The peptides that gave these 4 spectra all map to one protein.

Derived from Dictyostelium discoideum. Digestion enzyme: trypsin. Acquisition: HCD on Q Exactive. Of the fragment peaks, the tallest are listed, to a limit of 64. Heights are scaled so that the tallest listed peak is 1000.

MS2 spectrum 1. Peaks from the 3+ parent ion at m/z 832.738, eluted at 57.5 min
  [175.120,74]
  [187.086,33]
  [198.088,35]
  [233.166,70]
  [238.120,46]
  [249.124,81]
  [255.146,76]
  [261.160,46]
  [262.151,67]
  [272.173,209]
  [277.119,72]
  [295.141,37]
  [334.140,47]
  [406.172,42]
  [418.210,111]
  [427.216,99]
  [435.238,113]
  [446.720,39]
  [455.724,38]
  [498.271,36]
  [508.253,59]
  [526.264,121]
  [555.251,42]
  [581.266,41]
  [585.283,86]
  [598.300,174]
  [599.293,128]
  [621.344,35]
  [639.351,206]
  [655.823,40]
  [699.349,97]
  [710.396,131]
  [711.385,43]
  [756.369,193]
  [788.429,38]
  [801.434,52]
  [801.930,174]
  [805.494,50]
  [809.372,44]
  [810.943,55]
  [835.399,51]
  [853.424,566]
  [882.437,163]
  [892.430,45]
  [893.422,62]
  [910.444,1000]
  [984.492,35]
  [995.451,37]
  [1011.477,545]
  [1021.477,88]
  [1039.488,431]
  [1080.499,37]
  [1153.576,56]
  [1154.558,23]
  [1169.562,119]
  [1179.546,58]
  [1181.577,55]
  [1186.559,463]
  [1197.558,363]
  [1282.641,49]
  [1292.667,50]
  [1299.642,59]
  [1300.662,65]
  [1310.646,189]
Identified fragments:
y1	175.12
y2	272.17
y3	435.24
y4	598.30
y5	699.35
y6	756.37
y7	853.42
y7++	427.22
y8	910.44
y8++	455.72
y9	1039.49
y10	1186.56
y11	1299.64
b5	526.26
b6	639.35
b9	882.44
b10	1011.48
b11	1197.56
b12	1310.65
b12++	655.82
y2-NH3	255.15
y3-NH3	418.21
y8-H2O	892.43
y8-NH3	893.42
y8-H2O++	446.72
y9-H2O	1021.48
b5-H2O	508.25
b6-H2O	621.34
b11-H2O	1179.55
a5	498.27
a11	1169.56
a12	1282.64
int. LF-CO	233.17
int. FE-CO	249.12
int. LF	261.16
int. FE	277.12
int. FEG	334.14
Best match: TTVSHIAGDEWLFEGPGTYYPR (firm, 99%)

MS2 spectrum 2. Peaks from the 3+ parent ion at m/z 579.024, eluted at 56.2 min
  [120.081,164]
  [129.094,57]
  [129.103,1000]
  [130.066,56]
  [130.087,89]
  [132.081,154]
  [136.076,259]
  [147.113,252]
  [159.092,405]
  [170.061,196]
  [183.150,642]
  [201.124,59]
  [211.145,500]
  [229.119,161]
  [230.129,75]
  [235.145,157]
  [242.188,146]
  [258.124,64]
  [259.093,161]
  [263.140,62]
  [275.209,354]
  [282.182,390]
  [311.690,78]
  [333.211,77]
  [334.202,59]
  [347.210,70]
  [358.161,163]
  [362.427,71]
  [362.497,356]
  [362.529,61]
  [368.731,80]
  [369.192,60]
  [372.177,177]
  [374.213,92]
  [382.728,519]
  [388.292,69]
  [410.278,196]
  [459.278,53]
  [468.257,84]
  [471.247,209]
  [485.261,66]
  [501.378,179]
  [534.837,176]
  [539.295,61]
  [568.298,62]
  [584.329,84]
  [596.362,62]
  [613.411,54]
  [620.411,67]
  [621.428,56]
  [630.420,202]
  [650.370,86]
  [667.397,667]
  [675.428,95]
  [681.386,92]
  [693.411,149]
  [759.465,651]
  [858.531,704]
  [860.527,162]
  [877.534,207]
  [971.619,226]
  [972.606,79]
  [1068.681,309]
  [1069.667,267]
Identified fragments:
y1	147.11
y2	275.21
y3	388.29
y4	501.38
y5	630.42
y6	759.47
y7	858.53
y8	971.62
y9	1068.68
y9++	534.84
y12++	675.43
b2	258.12
b5	596.36
b6	667.40
b6++	334.20
b7++	382.73
b8	877.53
y1-H2O	129.10
y1-NH3	130.09
b3-NH3	369.19
b6-NH3	650.37
b7-NH3++	374.21
a2	230.13
int. PL-CO	183.15
int. VE-CO	201.12
int. PL	211.15
int. VE	229.12
int. LK	242.19
int. EE	259.09
int. PLA	282.18
int. VEE	358.16
int. EEL	372.18
int. AKPL	410.28
int. IVEE	471.25
int. EELL	485.26
int. PIVEE	568.30
int. PIVEEL	681.39
Imm-W	159.09
Best match: WAKPLAPIVEELLKK (firm, 99%)

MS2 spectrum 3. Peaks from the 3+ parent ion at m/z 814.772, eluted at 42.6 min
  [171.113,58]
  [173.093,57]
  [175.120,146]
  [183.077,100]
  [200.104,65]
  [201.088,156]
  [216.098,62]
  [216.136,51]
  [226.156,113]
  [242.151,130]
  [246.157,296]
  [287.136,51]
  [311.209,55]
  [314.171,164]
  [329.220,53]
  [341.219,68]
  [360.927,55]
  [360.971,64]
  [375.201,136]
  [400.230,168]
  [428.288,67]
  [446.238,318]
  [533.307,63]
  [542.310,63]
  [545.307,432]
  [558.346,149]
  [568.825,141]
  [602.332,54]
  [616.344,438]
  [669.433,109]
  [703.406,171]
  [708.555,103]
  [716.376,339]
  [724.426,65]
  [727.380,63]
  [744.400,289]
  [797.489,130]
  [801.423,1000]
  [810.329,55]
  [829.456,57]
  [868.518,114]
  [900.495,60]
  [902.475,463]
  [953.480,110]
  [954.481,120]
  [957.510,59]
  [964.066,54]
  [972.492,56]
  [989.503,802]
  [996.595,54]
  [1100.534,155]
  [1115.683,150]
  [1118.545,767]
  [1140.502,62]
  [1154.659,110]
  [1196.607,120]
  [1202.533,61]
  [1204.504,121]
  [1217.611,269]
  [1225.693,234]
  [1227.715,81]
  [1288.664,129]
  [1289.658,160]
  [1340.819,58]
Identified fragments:
y1	175.12
y2	246.16
y3	375.20
y4	446.24
y5	545.31
y6	616.34
y7	744.40
y8	801.42
y9	902.48
y10	989.50
y11	1118.55
y12	1217.61
y13	1288.66
b2	216.14
b3	329.22
b4	428.29
b6	669.43
b7	797.49
b8	868.52
b9	996.60
b10++	542.31
b11	1154.66
b12	1225.69
y7-NH3	727.38
y11-H2O	1100.53
b3-H2O	311.21
b10-H2O++	533.31
b11-H2O++	568.83
int. AV	171.11
int. AE-CO	173.09
int. AE-H2O	183.08
int. QA	200.10
int. AE	201.09
int. QS	216.10
int. QL	242.15
int. AQS	287.14
int. LVQ	341.22
y13 iso1	1289.66
Best match: SKLVQLQAQSAAVESTGQAVAEAR (firm, 99%)

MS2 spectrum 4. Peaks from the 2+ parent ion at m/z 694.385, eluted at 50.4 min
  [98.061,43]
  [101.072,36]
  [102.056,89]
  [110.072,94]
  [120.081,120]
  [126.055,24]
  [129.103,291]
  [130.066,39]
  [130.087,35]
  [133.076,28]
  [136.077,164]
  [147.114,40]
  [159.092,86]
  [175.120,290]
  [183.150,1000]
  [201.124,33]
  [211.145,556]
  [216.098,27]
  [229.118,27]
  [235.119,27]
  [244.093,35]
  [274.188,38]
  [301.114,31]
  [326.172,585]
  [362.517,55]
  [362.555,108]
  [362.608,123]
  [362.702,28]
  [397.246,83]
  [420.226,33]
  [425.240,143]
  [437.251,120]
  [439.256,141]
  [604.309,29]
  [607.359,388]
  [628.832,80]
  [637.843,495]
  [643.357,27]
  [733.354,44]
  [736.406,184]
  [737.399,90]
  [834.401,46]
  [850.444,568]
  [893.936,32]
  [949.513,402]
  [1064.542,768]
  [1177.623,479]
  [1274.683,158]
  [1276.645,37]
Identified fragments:
y1	175.12
y2	274.19
y3	437.25
y5	607.36
y6	736.41
y7	850.44
y8	949.51
y9	1064.54
y10	1177.62
y11	1274.68
y11++	637.84
b2	211.15
b4	439.26
y3-NH3	420.23
y11-H2O++	628.83
a2	183.15
int. LD-CO	201.12
int. NE-CO	216.10
int. LD	229.12
int. NE	244.09
int. NEG	301.11
int. PLD	326.17
int. PLDV	425.24
Imm-E	102.06
Imm-Y	136.08
Best match: IPLDVNEGIYVR (firm, 99%)

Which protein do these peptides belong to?
Major vault protein beta (mvpB, P54659).

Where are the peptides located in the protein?
TTVSHIAGDEWLFEGPGTYYPR (141-162), IPLDVNEGIYVR (389-400), WAKPLAPIVEELLKK (424-438), SKLVQLQAQSAAVESTGQAVAEAR (690-713).

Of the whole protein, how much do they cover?
9% (73 of 846 residues).